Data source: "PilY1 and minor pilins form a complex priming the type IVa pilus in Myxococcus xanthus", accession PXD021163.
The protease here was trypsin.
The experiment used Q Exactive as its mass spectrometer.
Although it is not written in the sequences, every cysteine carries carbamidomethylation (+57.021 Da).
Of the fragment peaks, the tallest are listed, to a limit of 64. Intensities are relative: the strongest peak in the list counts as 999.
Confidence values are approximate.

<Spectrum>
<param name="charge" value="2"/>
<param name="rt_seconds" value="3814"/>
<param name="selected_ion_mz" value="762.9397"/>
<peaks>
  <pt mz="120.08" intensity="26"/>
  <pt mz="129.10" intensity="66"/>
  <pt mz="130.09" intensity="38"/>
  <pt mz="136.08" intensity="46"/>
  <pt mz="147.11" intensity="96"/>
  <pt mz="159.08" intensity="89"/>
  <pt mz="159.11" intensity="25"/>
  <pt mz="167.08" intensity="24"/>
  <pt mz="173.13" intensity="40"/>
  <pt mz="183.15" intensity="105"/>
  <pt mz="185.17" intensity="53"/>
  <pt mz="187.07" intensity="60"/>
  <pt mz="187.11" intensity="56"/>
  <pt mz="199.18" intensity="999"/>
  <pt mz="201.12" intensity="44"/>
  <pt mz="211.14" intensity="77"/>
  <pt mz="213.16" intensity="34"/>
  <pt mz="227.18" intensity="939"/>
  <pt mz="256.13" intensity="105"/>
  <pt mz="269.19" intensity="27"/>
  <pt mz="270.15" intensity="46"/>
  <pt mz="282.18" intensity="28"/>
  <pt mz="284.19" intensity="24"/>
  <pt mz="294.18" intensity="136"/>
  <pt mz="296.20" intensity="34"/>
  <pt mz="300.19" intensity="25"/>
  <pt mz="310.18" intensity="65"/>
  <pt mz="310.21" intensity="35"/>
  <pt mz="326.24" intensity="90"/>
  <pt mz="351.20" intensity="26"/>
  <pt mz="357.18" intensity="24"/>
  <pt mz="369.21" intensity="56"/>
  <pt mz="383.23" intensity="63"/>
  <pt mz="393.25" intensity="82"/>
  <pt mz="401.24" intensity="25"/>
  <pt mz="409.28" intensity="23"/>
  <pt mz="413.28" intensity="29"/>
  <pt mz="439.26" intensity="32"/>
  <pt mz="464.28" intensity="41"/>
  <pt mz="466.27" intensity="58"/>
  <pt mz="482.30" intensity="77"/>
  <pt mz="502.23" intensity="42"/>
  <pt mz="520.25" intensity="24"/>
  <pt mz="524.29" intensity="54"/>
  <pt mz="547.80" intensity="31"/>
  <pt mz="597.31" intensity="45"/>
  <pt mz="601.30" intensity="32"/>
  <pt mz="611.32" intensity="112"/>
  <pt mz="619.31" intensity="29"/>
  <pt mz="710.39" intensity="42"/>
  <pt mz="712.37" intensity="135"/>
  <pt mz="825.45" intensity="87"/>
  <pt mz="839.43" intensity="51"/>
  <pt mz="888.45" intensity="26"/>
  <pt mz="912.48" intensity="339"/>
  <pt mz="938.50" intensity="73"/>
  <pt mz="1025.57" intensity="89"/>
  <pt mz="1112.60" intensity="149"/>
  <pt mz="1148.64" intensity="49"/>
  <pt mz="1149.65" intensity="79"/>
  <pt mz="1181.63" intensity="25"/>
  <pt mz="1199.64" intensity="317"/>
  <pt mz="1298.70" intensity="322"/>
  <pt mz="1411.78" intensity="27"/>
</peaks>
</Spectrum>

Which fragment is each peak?
147.11 [y1]; 294.18 [y2]; 393.25 [y3]; 524.29 [y4]; 611.32 [y5]; 712.37 [y6]; 825.45 [y7]; 912.48 [y8]; 1025.57 [y9]; 1112.60 [y10]; 1199.64 [y11]; 1298.70 [y12]; 1411.78 [y13]; 227.18 [b2]; 326.24 [b3]; 413.28 [b4]; 129.10 [y1-H2O]; 130.09 [y1-NH3]; 547.80 [y10-H2O++]; 1181.63 [y11-H2O]; 482.30 [b5-H2O]; 199.18 [a2]; 159.11 [int. VS-CO]; 173.13 [int. SI-CO]; 185.17 [int. IV-CO]; 187.11 [int. VS]; 201.12 [int. SI]; 213.16 [int. IV]; 282.18 [int. IVS-H2O]; 300.19 [int. IVS]; 401.24 [int. SISL]; 120.08 [imm(F)]

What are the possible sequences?
IIVSSISLTSMVFK (99%)
Probable second peptide in the scan: DANGDECTTTAPLVELMGVYK/3 at m/z 762.02, with 187.07 [b2]; 310.18 [y2]; 466.27 [y4]; 597.31 [y5]; 710.39 [y6]; 839.43 [y7]; 938.50 [y8]; 1148.64 [y10]